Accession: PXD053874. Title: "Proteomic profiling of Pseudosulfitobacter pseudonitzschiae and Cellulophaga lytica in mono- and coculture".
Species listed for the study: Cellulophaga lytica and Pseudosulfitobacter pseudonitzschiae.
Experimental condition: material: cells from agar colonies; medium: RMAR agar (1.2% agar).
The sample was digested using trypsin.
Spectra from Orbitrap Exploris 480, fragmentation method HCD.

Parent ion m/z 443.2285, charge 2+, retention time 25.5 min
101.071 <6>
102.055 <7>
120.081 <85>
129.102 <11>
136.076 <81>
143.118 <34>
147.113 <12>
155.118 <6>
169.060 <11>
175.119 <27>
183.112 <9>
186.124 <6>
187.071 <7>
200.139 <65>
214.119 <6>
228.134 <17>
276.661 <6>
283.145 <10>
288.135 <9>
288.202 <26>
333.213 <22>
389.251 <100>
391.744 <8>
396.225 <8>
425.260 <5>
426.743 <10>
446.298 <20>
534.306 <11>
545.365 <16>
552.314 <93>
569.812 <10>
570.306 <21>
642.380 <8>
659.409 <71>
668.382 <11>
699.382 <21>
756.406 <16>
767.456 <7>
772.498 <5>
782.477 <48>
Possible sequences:
  EGFYTIR	confident
Modified residues: none | Elemental formula: C41H60N10O12 | Theoretical neutral mass: 884.4392 Da | Precursor mass error: +3.6 ppm | Explained intensity: 51% | Bond coverage: 6 of 6 | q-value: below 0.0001 | From protein: Putative oxidoreductase (Celly_2556, F0RIM9) | Residues: 315-321 | Protein's organism: Cellulophaga lytica | Precursor neutral mass: 884.442 Da | Order not fixed by the main ion series: none
Fragment assignments: 102.06 -> a1; 120.08 -> F immonium; 136.08 -> Y immonium; 169.06 -> b2-H2O; 175.12 -> y1; 187.07 -> b2; 276.66 -> y4 2+; 288.20 -> y2; 389.25 -> y3; 534.31 -> y4-H2O; 552.31 -> y4; 699.38 -> y5; 756.41 -> y6
Likely interfering peptide: NLNVLSVK [z=2] - 147.11 -> y1; 228.13 -> b2; 333.21 -> y3; 446.30 -> y4; 545.37 -> y5; 659.41 -> y6; 772.50 -> y7